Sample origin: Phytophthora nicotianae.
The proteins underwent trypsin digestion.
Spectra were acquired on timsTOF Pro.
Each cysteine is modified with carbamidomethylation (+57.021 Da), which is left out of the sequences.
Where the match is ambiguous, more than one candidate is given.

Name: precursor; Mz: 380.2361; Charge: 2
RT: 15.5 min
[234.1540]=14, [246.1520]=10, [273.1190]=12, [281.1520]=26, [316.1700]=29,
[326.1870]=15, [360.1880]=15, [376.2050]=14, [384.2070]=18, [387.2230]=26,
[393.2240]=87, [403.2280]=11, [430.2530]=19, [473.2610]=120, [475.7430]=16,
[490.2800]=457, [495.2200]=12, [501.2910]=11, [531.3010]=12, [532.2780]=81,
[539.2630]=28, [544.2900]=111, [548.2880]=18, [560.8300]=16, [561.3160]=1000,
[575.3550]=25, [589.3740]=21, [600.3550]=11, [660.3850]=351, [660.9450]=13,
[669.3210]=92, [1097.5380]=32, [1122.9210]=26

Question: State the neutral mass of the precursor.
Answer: 758.458 Da, i.e. (m/z − 1.00728) × 2.

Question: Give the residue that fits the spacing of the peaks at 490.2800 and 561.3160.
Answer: Peak-to-peak difference 71.0360; matches alanine (A), residue mass 71.0371.

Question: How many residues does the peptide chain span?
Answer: A total of 7 residues.

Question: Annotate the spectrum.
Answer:
* 246.1520 = y2
* 393.2240 = y3
* 490.2800 = y4
* 561.3160 = y5
* 660.3850 = y6
* 376.2050 = y3-NH3
* 544.2900 = y5-NH3

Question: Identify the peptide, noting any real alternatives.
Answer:
#1 VVAPFAR (90%)

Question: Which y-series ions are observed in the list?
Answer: y2, y3, y4, y5 and y6.

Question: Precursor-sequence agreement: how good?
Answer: Using the theoretical m/z of 380.2292, one obtains an error of +18.1 ppm.